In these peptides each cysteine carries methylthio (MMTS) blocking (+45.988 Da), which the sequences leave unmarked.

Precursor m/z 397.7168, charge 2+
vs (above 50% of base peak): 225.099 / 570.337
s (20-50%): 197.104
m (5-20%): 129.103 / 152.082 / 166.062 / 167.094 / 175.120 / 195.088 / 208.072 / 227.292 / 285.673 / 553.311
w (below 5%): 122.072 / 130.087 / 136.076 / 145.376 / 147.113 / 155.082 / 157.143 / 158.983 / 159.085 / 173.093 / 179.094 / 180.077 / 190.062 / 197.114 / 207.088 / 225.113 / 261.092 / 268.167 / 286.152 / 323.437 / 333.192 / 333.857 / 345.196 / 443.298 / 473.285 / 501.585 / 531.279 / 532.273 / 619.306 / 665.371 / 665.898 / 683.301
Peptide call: SHPGIQR [0.75]; something else [0.25]
Ions assigned:
155.082  internal PG
175.120  y1
197.104  a2
207.088  b2-H2O
225.099  b2
268.167  internal PGI
285.673  y5 2+
286.152  y2-NH3
473.285  y4
553.311  y5-NH3
570.337  y5

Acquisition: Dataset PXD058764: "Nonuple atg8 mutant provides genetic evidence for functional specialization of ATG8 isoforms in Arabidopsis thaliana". The sample material stems from Arabidopsis thaliana. Sample conditions: strain: Col-0; material: seedlings, 7-day-old; extract: streptavidin pull-down of biotinylated proteins, on-bead trypsin digest. Protease for the digest: trypsin. Precursors were fragmented using HCD; instrument: Orbitrap Exploris 480.